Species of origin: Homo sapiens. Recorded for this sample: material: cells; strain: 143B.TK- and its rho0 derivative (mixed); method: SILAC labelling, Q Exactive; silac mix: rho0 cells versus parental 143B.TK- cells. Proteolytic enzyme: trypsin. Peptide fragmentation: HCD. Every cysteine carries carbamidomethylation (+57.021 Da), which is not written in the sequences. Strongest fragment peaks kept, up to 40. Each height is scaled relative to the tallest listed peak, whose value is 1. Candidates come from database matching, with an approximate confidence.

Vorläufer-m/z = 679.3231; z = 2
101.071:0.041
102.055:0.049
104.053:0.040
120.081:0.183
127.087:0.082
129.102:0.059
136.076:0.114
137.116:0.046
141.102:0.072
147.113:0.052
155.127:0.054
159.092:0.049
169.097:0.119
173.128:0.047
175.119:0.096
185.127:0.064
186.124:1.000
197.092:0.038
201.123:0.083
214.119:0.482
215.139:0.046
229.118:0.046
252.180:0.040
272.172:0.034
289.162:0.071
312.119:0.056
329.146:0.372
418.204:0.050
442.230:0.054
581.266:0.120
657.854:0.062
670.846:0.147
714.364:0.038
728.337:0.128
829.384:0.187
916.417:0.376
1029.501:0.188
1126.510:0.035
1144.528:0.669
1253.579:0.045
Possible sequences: {"NVDLSTFYQ(deam)NR": 0.95}
Chemical formula: C59H88N16O21
Calculated monoisotopic mass: 1356.6310 Da
Error: +0.5 ppm
Intensity explained: 79%
Bond coverage: 9 of 10
Source protein: Mitochondrial import receptor subunit TOM70 (TOMM70, O94826)
Position in protein: 149-159
Stretches of unproven order: N1-V2
Matched peaks:
immonium F 120.081
immonium Y 136.076
int(LS-CO) 173.128
y1+ 175.119
a2+ 186.124
b2-NH3+ 197.092
int(LS) 201.123
b2+ 214.119
int(DL) 229.118
y2+ 289.162
b3-NH3+ 312.119
b3+ 329.146
y3+ 418.204
b4+ 442.230
y4+ 581.266
y5+ 728.337
y6+ 829.384
y7+ 916.417
y8+ 1029.501
y9-H2O+ 1126.510
y9+ 1144.528